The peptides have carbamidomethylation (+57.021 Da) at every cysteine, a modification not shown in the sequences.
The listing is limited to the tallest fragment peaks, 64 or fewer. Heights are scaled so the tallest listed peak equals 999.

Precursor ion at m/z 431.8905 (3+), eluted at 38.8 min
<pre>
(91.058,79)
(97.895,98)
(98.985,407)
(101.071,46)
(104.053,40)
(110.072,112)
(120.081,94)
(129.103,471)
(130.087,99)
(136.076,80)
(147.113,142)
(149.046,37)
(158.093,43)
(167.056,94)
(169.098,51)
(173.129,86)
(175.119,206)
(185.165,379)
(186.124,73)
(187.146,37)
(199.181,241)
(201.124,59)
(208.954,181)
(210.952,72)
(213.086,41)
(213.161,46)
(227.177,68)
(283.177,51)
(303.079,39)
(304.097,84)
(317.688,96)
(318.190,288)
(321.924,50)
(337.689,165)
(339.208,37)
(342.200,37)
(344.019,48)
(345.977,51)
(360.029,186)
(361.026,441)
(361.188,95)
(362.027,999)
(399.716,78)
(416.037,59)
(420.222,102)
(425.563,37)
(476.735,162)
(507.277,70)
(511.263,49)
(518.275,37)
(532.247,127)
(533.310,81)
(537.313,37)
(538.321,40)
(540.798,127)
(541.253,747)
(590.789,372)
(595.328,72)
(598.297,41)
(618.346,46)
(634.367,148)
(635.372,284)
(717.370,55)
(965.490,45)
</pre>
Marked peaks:
- 136.08: Imm-Y
- 158.09: y1-NH3
- 175.12: y1
- 185.17: a2
- 213.16: b2
- 337.69: y6 2+
- 342.20: b3
- 476.74: y8 2+
- 518.28: y5
- 532.25: y9-H2O 2+
- 541.25: y9 2+
- 590.79: y10 2+
Likeliest peptide: LVEYDRNSAAR (confident)
Cleavages seen: 6 of 10; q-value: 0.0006

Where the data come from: Species of origin: Arabidopsis thaliana. Protease: trypsin. The instrument was Q Exactive.